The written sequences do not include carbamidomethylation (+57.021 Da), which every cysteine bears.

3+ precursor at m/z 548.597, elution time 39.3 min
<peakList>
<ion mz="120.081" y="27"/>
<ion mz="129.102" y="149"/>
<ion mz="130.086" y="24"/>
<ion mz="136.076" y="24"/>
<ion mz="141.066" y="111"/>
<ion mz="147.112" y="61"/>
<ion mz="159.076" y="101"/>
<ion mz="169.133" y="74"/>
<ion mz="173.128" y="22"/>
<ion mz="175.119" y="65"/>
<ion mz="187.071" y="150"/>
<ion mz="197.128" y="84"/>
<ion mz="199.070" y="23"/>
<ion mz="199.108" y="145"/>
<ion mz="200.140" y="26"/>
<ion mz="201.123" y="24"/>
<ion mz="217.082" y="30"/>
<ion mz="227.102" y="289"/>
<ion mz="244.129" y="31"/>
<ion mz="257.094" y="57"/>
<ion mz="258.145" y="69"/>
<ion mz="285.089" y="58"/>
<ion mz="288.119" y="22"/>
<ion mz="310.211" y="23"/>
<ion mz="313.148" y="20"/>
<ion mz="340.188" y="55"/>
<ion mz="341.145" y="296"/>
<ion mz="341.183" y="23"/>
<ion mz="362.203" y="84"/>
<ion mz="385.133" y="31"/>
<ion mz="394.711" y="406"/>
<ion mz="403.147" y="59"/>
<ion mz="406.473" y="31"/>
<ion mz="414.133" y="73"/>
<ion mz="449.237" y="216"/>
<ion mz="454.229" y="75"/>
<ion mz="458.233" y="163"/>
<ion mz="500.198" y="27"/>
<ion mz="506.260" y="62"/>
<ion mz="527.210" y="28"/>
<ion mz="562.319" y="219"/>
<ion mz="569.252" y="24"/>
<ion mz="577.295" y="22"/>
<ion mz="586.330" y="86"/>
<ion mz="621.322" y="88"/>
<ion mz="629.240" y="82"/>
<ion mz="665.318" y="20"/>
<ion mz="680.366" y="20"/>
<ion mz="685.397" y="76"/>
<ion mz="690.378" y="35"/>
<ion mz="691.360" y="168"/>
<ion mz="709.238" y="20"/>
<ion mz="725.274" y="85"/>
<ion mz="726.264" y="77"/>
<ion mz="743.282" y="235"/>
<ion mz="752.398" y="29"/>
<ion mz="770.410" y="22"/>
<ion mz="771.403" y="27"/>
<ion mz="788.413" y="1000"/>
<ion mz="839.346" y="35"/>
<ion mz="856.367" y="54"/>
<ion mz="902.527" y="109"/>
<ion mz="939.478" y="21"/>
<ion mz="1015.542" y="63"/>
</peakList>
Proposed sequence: ADTDPENLPEISSQK (firm, 99%)
PTMs: none
Chemical formula: C68H110N18O29
Monoisotopic mass: 1642.7686 Da
Intensity explained: 75%
Cleavages seen: 12 of 14
Protein match: Endoplasmic reticulum mannosyl-oligosaccharide 1,2-alpha-mannosidase (MAN1B1, Q9UKM7)
Residues: 142-156
Taxon: Homo sapiens
Measured neutral mass: 1642.769 Da
Order taken from the database: A1-D2, S13-Q14
Fragment assignments: 129.102 [y1-H2O], 130.086 [y1-NH3], 147.112 [y1], 159.076 [a2], 173.128 [internal IS-CO], 187.071 [b2], 199.070 [internal DT-H2O], 199.108 [internal PE-CO], 201.123 [internal IS], 217.082 [internal DT], 227.102 [internal PE], 258.145 [y2-NH3], 288.119 [b3], 340.188 [internal LPE], 341.145 [internal PEN], 362.203 [y3], 385.133 [b4-H2O], 394.711 [y7^2], 403.147 [b4], 449.237 [y4], 454.229 [internal PENL], 500.198 [b5], 562.319 [y5], 621.322 [y11^2], 629.240 [b6], 691.360 [y6], 725.274 [b7-H2O], 726.264 [b7-NH3], 743.282 [b7], 770.410 [y7-H2O], 788.413 [y7], 839.346 [b8-NH3], 856.367 [b8], 1015.542 [y9]

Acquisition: The analysed material came from Homo sapiens. The digesting enzyme was trypsin. Fragmentation: HCD.